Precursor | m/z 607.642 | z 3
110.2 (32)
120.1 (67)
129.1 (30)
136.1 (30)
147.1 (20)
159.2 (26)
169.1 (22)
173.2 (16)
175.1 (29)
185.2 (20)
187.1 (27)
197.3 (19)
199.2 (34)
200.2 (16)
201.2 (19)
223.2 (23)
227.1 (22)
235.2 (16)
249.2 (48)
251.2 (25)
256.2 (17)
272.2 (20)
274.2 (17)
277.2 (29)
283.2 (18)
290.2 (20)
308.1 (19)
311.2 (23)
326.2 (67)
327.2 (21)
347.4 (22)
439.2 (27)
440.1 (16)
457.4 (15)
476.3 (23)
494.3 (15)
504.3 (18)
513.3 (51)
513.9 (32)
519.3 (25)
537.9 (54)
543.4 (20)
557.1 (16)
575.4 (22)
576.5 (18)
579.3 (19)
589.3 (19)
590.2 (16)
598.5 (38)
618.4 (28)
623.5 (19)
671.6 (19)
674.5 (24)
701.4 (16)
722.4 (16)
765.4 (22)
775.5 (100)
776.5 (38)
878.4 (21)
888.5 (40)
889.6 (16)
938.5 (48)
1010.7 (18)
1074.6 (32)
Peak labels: 129.1 y1-H2O, 147.1 y1, 159.2 a2, 169.1 b2-H2O, 187.1 b2, 256.2 b3-H2O, 274.2 b3, 347.4 y3, 476.3 b5, 519.3 y5, 537.9 y10 2+, 618.4 y6, 765.4 y7, 878.4 y8, 1074.6 y10
Candidate: ADSAMSALPVLM(ox)VTAEAK - 99%
Monoisotopic mass: 1819.9060 Da; Intensity explained: 22%; Bonds covered: 10 of 17

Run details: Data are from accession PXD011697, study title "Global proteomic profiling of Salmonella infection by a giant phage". Conditions of this sample: organism: Salmonella enterica serovar Typhimurium; material: cells; medium: M9CA medium with glucose. Protein digestion was performed with trypsin. Measured on Orbitrap Fusion Lumos. The fragment scans are low resolution (about ±0.5 m/z).